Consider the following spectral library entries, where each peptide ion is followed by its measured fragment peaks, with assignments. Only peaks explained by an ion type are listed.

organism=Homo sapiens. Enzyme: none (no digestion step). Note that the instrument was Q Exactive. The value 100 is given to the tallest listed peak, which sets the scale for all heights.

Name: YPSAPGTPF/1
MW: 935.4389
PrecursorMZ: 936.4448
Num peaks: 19
136.075 5 imm. Y
238.119 4 internal PSA-H2O
256.129 10 internal PSA
263.139 33 y2
346.174 7 y3-H2O
364.184 5 y3
391.197 4 a4
401.182 13 b4-H2O
419.192 18 b4
500.251 28 y5-H2O
511.247 5 internal PSAPGT
516.242 5 b5
518.260 100 y5
589.300 11 y6
646.320 14 a7
656.303 37 b7-H2O
674.314 57 b7
773.378 7 y8
918.440 31 precursor-H2O
Probability correct: 0.99

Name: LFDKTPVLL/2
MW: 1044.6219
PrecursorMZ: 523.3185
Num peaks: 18
132.102 33 y1
197.129 10 internal PV
233.165 48 a2
244.129 9 b4-NH3(2+)
245.186 45 y2
261.159 11 b2
310.212 8 internal PVL
441.306 29 y4
504.281 16 b4
587.318 7 b5-H2O
605.329 31 b5
702.386 23 b6
773.453 28 a7
783.441 27 b7-H2O
785.477 38 y7
801.450 100 b7
896.528 8 b8-H2O
914.539 21 b8
Probability correct: 0.99

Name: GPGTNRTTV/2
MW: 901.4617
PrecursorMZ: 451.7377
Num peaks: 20
155.081 15 b2
203.104 2 internal TT
212.103 4 b3
219.134 4 y2
295.140 2 b4-H2O
393.199 2 b8(2+)
429.221 2 internal GTNR
476.281 3 y4
583.295 3 b6
590.325 19 y5
656.349 2 a7
673.357 2 y6-H2O
684.345 6 b7
691.375 18 y6
730.388 15 y7-H2O
748.394 100 y7
767.377 8 b8-H2O
785.390 7 b8
827.435 18 y8-H2O
845.446 34 y8
Probability correct: 0.99

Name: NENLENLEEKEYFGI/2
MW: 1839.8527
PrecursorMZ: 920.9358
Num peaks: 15
120.078 58 imm. F
132.102 23 y1
136.076 41 imm. Y
189.123 39 y2
216.099 16 a2
244.093 100 b2
336.194 39 y3
341.110 17 b3-NH3
357.175 18 internal ENL
358.135 46 b3
471.216 34 b4
809.370 30 b7-H2O
1014.480 30 y8
1342.614 33 b11
1505.675 46 b12
Probability correct: 0.99